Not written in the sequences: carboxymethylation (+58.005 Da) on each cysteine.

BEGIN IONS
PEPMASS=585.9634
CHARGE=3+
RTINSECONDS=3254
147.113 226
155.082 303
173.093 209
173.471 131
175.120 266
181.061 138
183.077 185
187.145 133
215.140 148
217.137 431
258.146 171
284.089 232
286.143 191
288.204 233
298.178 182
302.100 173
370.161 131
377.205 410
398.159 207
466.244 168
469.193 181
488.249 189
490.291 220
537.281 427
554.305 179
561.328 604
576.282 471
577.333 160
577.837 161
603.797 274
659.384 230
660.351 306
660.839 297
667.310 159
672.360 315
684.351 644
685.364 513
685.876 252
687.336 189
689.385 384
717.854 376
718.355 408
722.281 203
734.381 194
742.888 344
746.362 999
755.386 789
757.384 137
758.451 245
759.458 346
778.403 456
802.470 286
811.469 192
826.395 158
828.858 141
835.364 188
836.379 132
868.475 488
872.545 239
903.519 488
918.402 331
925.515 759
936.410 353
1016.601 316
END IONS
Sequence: EAADSEHLTLQALTEK
Conf.: near certain, 99%
Other candidates: none
Formula: C74H122N20O29
Ions assigned:
- y1, 147.113
- a2, 173.093
- b2-H2O, 183.077
- y2-H2O, 258.146
- y3, 377.205
- y4, 490.291
- y5, 561.328
- y10++, 577.333
- y10++ 13C, 577.837
- y6-NH3, 672.360
- y12++, 685.364
- y6, 689.385
- b7-H2O, 722.281
- y13-NH3++, 734.381
- y13++, 742.888
- y14++, 778.403
- y7, 802.470
- b8-H2O, 835.364
- y8, 903.519
- b9-H2O, 936.410
- y9, 1016.601

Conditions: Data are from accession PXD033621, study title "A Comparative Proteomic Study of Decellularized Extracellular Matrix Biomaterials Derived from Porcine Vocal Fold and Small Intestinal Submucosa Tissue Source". The sample was taken from Sus scrofa. Sample conditions: material: vocal fold; treatment: decellularized. Digestion: trypsin. Measured on Orbitrap Fusion.